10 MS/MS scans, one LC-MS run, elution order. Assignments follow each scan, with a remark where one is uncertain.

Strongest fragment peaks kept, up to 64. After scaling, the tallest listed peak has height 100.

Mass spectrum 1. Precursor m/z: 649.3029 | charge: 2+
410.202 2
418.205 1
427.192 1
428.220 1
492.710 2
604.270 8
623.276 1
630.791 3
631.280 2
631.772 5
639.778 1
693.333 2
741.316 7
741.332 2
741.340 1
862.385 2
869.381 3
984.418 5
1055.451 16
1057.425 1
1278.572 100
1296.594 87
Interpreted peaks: 418.205 [y3] | 604.270 [y5] | 741.332 [y6] | 869.381 [y7] | 984.418 [y8] | 492.710 [y8(2+)] | 1055.451 [y9] | 428.220 [b4] | 693.333 [b6] | 410.202 [b4-18] | 1296.594 [precursor]
Possible sequences:
#1 QIADQHGENER isolated at M+1 - 99%
PTMs: none
Elemental formula: C51H81N19O21
Theoretical neutral mass: 1295.5854 Da
Bonds covered: 6 of 10
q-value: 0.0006
Order not shown by the fragments: Q1-I2, G7-E8, N9-R11

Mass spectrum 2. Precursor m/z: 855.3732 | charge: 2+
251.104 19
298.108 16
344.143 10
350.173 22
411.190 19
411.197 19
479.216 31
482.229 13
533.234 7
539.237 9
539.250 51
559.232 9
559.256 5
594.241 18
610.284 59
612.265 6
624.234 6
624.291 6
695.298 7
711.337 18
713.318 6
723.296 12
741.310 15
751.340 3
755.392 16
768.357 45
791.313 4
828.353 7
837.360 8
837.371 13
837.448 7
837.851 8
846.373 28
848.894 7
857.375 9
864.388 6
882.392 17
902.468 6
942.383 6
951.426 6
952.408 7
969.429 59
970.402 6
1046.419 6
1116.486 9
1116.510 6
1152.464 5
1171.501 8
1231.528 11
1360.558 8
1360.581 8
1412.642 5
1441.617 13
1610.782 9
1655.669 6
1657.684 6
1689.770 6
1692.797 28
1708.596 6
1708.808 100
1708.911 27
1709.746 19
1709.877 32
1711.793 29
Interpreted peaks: 298.108 [y2] | 411.190 [y3] | 482.229 [y4] | 539.250 [y5] | 610.284 [y6] | 711.337 [y7] | 768.357 [y8] | 882.392 [y9] | 969.429 [y10] | 1116.510 [y11] | 1231.528 [y12] | 1360.558 [y13] | 251.104 [b2] | 350.173 [b3] | 479.216 [b4] | 594.241 [b5] | 741.310 [b6] | 828.353 [b7] | 942.383 [b8] | 1171.501 [b11] | 1412.642 [b14] | 751.340 [y8-17] | 864.388 [y9-18] | 951.426 [y10-18] | 952.408 [y10-17] | 1441.617 [y14-18] | 723.296 [b6-18] | 713.318 [a6] | 846.373 [precursor-18(2+)] | 1709.746 [precursor] | 344.143 [int. VED]
Possible sequences:
#1 SYVEDFSNGTAGALC[+47.9847]K - 90%
PTMs: trioxidation on C15
Elemental formula: C71H108N18O29S
Theoretical neutral mass: 1708.7250 Da
Bonds covered: 13 of 15
Protein match: Capsid and scaffold protein (A0A6M4B771)
Protein positions: 356-371
Order not shown by the fragments: S1-Y2, C15-K16

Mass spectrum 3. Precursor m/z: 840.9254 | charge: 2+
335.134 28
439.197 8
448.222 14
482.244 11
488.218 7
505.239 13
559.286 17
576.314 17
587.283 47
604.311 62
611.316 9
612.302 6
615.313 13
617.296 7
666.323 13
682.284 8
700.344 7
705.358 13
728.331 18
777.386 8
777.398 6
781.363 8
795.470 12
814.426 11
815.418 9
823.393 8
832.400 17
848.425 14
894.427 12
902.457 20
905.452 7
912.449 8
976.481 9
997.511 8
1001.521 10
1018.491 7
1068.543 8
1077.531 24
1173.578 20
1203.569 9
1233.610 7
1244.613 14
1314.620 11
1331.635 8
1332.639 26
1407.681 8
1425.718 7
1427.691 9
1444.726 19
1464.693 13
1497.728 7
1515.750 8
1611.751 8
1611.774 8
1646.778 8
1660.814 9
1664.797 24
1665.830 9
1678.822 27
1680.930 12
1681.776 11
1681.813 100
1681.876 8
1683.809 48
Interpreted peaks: 777.386 [y7] | 848.425 [y8] | 976.481 [y9] | 1077.531 [y10] | 1233.610 [y12] | 335.134 [b3] | 448.222 [b4] | 505.239 [b5] | 604.311 [b6] | 705.358 [b7] | 1018.491 [b10] | 1203.569 [b12] | 1331.635 [b13] | 1444.726 [b14] | 1515.750 [b15] | 488.218 [b5-17] | 587.283 [b6-17] | 1314.620 [b13-17] | 1427.691 [b14-17] | 1497.728 [b15-18] | 576.314 [a6] | 832.400 [precursor-17(2+)]
Possible sequences:
#1 GNYIGVTQANGQQLAF - 99%
PTMs: none
Elemental formula: C74H113N21O24
Theoretical neutral mass: 1679.8267 Da
Bonds covered: 12 of 15
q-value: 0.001
Protein match: Uncharacterized protein (A0A6M4B9K2)
Protein positions: 315-330
Order not shown by the fragments: G1-Y3, G11-Q12

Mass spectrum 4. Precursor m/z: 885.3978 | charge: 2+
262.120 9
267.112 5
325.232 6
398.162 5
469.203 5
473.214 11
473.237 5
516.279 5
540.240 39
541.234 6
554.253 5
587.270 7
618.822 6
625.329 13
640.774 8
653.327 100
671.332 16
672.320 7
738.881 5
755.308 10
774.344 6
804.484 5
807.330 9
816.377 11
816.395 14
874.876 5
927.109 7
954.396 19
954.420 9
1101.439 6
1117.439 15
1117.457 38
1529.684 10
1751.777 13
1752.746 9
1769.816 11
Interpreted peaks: 262.120 [y2] | 807.330 [y7] | 954.396 [y8] | 1117.457 [y9] | 398.162 [b5] | 469.203 [b6] | 540.240 [b7] | 653.327 [b8] | 816.395 [b9] | 473.214 [y4-18] | 625.329 [a8] | 516.279 [int. PAAIY]
Possible sequences:
#1 GGGEPAAIYFDNSQTGW - 90%
PTMs: none
Elemental formula: C79H108N20O27
Theoretical neutral mass: 1768.7693 Da
Bonds covered: 7 of 16
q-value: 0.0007
Protein match: Tail fiber protein (A0AB39AI84)
Protein positions: 592-608
Order not shown by the fragments: G1-P5, D11-T15, G16-W17

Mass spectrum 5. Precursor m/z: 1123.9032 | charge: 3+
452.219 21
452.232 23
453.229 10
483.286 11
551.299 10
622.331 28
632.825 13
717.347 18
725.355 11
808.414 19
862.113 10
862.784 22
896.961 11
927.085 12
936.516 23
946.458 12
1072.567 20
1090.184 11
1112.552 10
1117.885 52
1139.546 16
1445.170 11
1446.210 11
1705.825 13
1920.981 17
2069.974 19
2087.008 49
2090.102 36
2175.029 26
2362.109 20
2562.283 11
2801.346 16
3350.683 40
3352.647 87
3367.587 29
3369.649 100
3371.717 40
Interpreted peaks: 452.219 [y4] | 551.299 [y5] | 622.331 [y6] | 808.414 [y7] | 725.355 [y14(2+)] | 1705.825 [y16] | 2087.008 [y20] | 2362.109 [y23] | 483.286 [b5] | 936.516 [b10] | 2090.102 [b22] | 2069.974 [y20-17] | 2801.346 [b29-17] | 1117.885 [precursor-17(3+)]
Possible sequences:
#1 QLGIAPGDLAASTSPVNAQQGIADGNNWAVGGYR isolated at M+1 - 85%
PTMs: none
Elemental formula: C145H226N44O49
Theoretical neutral mass: 3367.6545 Da
Bonds covered: 11 of 33
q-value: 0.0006
Order not shown by the fragments: Q1-A5, P6-A10, S12-S14, P15-A18, G21-I22, A23-N27, G31-R34

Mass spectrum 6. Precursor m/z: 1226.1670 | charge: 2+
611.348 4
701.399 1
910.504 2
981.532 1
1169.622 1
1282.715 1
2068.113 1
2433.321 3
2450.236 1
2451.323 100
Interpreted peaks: 701.399 [y7] | 1282.715 [y13] | 2068.113 [y21] | 611.348 [b7] | 910.504 [b10] | 981.532 [b11] | 1169.622 [b13] | 2451.323 [precursor]
Possible sequences:
#1 AALGANIN[+0.9840]LAASTPQGSLVAAEAIAR - 50%
#2 AALGAN[+0.9840]INLAASTPQGSLVAAEAIAR - 5%
The site of the modification is ambiguous.

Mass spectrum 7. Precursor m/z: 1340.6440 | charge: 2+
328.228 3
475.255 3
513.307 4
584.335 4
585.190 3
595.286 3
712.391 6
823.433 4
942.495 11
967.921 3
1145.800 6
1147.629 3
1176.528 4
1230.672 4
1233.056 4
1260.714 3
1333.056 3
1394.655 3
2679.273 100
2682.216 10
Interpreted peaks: 475.255 [y4] | 942.495 [y8] | 1176.528 [y21(2+)] | 1233.056 [y22(2+)] | 328.228 [b3] | 513.307 [b5] | 584.335 [b6] | 712.391 [b7] | 823.433 [b8-17] | 2679.273 [precursor]
Possible sequences:
#1 TLLNAAQQNAFDDMGFPELQNVDK isolated at M+1 - 85%
PTMs: none
Elemental formula: C116H179N31O40S
Theoretical neutral mass: 2678.2646 Da
Bonds covered: 7 of 23
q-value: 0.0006
Order not shown by the fragments: T1-L2, N4-A5, Q8-F16, P17-Q20, N21-K24

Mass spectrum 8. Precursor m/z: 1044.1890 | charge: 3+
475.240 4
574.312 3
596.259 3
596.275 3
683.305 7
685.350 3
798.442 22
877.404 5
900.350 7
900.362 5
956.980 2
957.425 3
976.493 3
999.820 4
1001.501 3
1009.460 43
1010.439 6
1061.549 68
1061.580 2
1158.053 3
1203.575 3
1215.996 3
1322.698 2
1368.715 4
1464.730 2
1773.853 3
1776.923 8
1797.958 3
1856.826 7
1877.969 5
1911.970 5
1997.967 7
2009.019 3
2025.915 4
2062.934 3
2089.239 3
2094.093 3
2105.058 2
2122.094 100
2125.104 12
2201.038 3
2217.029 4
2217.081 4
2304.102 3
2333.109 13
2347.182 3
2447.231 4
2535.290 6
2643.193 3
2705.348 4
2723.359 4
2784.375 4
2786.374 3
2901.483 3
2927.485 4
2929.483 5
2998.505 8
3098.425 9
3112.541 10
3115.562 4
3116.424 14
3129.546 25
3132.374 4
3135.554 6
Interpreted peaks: 596.275 [y6] | 683.305 [y7] | 1009.460 [y10] | 2333.109 [y23] | 685.350 [b6] | 798.442 [b7] | 1368.715 [b13] | 1911.970 [b18] | 2009.019 [b19] | 2122.094 [b20] | 1061.549 [b20(2+)] | 2347.182 [b22] | 2535.290 [b24] | 2723.359 [b26] | 2927.485 [b28] | 2998.505 [b29] | 1158.053 [y23-18(2+)] | 1061.580 [b10-18] | 2105.058 [b20-17] | 2705.348 [b26-18] | 2094.093 [a20]
Possible sequences:
#1 MITPELIPSPFAAQGDKDPIPQTSSTGFAN - 90%
PTMs: none
Elemental formula: C139H216N34O46S
Theoretical neutral mass: 3129.5329 Da
Bonds covered: 12 of 29
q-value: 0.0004
Protein match: Tail fiber protein (A0AB39AI84)
Protein positions: 1-30
Order not shown by the fragments: M1-L6, P8-A13, Q14-D18, P21-Q22, S25-T26, G27-F28

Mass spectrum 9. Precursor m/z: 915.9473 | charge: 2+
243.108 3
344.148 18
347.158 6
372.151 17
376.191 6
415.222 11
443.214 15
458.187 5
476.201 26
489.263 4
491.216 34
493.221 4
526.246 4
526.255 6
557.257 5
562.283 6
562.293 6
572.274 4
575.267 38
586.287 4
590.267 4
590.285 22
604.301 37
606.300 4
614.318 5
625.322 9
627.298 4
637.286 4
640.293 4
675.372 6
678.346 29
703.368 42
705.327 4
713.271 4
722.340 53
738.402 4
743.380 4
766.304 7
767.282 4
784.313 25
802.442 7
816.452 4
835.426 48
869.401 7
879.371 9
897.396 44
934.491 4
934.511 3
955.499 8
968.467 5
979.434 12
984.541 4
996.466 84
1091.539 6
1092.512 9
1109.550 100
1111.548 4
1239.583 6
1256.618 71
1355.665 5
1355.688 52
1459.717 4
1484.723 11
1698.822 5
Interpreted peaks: 347.158 [y3] | 476.201 [y4] | 575.267 [y5] | 722.340 [y6] | 835.426 [y7] | 934.491 [y8] | 1459.717 [y13] | 243.108 [b2] | 372.151 [b3] | 713.271 [b6] | 784.313 [b7] | 897.396 [b8] | 996.466 [b9] | 1109.550 [b10] | 1256.618 [b11] | 1355.688 [b12] | 1484.723 [b13] | 1698.822 [b15] | 458.187 [y4-18] | 557.257 [y5-18] | 766.304 [b7-18] | 767.282 [b7-17] | 979.434 [b9-17] | 1091.539 [b10-18] | 1092.512 [b10-17] | 1239.583 [b11-17] | 869.401 [a8] | 968.467 [a9] | 344.148 [int. VED] | 443.214 [int. VEDV] | 491.216 [int. FVED] | 526.255 [int. PEDAL] | 625.322 [int. PEDALV]
Possible sequences:
#1 NQEPEDALVLFVEDVN - 99%
PTMs: none
Elemental formula: C80H123N19O30
Theoretical neutral mass: 1829.8683 Da
Bonds covered: 11 of 15
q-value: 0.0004
Protein match: Capsid and scaffold protein (A0A6M4B771)
Protein positions: 309-324
Order not shown by the fragments: N1-Q2, P4-D6, D14-V15

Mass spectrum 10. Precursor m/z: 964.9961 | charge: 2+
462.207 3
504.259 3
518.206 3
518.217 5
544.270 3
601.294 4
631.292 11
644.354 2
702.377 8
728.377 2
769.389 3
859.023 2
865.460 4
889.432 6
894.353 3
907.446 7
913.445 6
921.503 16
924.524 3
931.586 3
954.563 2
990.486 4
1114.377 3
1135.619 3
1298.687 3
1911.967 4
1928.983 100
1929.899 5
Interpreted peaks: 921.503 [y8] | 1135.619 [y10] | 1298.687 [y11] | 518.206 [b5] | 631.292 [b6] | 907.446 [b8] | 889.432 [b8-18] | 990.486 [b9-18] | 1928.983 [precursor]
Possible sequences:
#1 SN[+0.9840]SLDIYLTGPFQFLGR - 85%
PTMs: deamidation on N2
Elemental formula: C89H133N21O27
Theoretical neutral mass: 1927.9680 Da
Bonds covered: 5 of 16
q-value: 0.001
Order not shown by the fragments: S1-D5, G10-R17

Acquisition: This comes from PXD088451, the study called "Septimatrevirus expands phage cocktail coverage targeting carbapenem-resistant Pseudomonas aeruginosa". Proteins extracted in SDT buffer at 95°C, FASP digestion with trypsin, peptides extracted with formic acid/acetonitrile into PEG-preloaded vials; nanoLC (RSLC, 2-column, 108 min) DDA on timsTOF HT. The digesting enzyme was trypsin. MS/MS acquired on timsTOF HT.